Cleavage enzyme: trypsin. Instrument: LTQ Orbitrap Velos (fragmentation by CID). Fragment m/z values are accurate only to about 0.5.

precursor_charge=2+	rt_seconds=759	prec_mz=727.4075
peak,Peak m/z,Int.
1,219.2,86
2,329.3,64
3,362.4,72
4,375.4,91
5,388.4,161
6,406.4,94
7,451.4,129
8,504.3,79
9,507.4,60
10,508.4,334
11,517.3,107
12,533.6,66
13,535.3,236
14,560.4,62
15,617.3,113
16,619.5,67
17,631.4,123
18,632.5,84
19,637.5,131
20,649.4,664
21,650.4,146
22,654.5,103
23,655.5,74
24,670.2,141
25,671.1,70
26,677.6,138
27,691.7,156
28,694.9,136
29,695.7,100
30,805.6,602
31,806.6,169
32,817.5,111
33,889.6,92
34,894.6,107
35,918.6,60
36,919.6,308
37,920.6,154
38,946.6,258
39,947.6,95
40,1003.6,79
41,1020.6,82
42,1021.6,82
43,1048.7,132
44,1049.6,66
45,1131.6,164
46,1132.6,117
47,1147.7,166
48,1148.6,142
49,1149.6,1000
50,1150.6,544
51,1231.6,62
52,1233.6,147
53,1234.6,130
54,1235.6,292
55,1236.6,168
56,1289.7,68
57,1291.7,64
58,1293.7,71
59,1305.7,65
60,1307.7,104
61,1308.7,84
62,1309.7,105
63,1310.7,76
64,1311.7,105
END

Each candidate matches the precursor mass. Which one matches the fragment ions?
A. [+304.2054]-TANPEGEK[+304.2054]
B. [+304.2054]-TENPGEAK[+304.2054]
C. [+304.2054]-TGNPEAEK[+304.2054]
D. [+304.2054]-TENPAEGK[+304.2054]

Option: D; peptide: [+304.2054]-TENPAEGK[+304.2054]. b and y ions matched in the spectrum: 6 for A, 8 for B, 4 for C and 12 for D.

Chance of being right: 0.99
What each peak is:
* 451.4 = y1
* 508.4 = y2
* 637.5 = y3
* 805.6 = y5
* 919.6 = y6
* 1048.7 = y7
* 406.4 = b1
* 535.3 = b2
* 649.4 = b3
* 817.5 = b5
* 946.6 = b6
* 1003.6 = b7
* 619.5 = y3-H2O
* 517.3 = b2-H2O
* 631.4 = b3-H2O
* 507.4 = a2
* 918.6 = a6
* 650.4 = b3 13C
* 806.6 = y5 13C
* 920.6 = y6 13C
* 947.6 = b6 13C
* 1049.6 = y7 13C